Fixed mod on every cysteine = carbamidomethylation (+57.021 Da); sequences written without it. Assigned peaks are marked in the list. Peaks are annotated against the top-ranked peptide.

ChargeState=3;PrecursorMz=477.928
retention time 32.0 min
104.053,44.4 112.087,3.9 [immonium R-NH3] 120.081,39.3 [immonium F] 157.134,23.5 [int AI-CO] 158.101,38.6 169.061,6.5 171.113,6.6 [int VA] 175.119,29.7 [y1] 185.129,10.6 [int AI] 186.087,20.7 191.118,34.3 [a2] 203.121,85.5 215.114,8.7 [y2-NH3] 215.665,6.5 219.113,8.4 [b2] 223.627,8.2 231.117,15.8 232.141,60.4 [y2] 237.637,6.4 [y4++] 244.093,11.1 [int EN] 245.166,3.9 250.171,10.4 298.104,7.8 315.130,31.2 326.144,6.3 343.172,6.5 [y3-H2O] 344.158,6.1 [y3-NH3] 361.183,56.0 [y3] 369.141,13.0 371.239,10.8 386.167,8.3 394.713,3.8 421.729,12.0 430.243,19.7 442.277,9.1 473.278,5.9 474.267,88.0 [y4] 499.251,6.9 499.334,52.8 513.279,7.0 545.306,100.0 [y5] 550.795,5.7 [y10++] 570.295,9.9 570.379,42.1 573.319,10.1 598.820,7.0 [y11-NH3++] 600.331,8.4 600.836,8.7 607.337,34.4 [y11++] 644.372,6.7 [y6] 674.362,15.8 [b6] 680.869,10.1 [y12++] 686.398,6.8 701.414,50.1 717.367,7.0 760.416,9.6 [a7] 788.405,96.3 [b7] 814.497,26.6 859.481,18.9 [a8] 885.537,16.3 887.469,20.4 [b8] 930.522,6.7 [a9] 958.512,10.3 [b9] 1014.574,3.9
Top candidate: AFLRGENVAIEGR
Conf.: almost certain
Modified residues: none; Elemental formula: C62H102N20O19; Calculated mass: 1430.7630 Da; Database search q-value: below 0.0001; Protein match: Enoyl-CoA hydratase (FRAAL3799, Q0RJ70); Position in protein: 68-80

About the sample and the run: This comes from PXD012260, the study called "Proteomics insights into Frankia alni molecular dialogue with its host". The sample was obtained from Frankia alni ACN14a. Sample details: strain: ACN14a. Protease: trypsin. Instrument used: Q Exactive.